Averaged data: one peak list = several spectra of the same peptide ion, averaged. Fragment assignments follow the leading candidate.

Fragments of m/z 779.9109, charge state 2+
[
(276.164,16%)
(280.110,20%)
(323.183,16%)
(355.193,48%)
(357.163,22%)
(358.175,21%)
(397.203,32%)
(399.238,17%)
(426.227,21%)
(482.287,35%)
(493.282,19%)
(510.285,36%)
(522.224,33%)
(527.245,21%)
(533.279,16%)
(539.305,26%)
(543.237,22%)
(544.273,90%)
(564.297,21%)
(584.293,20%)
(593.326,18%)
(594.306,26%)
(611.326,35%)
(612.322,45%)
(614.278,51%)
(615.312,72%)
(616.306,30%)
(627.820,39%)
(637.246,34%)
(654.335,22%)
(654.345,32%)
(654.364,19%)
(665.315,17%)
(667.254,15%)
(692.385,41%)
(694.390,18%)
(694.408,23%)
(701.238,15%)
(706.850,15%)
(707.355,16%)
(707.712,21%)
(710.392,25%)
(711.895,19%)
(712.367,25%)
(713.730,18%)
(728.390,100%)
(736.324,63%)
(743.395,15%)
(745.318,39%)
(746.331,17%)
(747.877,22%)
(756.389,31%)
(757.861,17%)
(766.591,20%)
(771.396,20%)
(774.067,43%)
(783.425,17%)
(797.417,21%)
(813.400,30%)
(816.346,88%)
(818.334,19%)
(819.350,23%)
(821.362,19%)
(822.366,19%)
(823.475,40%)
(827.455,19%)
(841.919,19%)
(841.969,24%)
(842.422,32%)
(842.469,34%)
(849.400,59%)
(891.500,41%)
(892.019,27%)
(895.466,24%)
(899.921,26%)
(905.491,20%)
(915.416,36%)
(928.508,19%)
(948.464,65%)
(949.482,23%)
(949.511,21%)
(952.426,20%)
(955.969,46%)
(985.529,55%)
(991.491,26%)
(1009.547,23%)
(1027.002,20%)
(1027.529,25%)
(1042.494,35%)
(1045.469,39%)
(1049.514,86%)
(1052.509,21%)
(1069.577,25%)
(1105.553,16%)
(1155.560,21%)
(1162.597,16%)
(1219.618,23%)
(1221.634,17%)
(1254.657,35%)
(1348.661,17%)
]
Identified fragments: 276.164 [y2 +TR], 522.224 [y4 +MD], 637.246 [y5 +D], 736.324 [y6 +V], 849.400 [y7 +L], 948.464 [y8 +V], 1049.514 [y9 +T], 1162.597 [y10 +L], 1219.618 [y11 +G], 1348.661 [y12 +E], 397.203 [b4], 510.285 [b5 +L], 611.326 [b6 +T], 710.392 [b7 +V], 823.475 [b8 +L], 593.326 [b6-H2O], 692.385 [b7-H2O], 482.287 [a5], 771.396 [precursor-NH3 2+], 949.482 [y8 isotope]
Peptide candidates:
- PIEGLTVLVDMDTR 99%
Mods: none; Calculated mass: 1557.8072 Da; Intensity explained: 24%; Bond coverage: 10 of 13; Order not fixed by the main ion series: P1-I2, M11-D12, T13-R14

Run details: Source species: Zea mays. The fragments were produced by CID.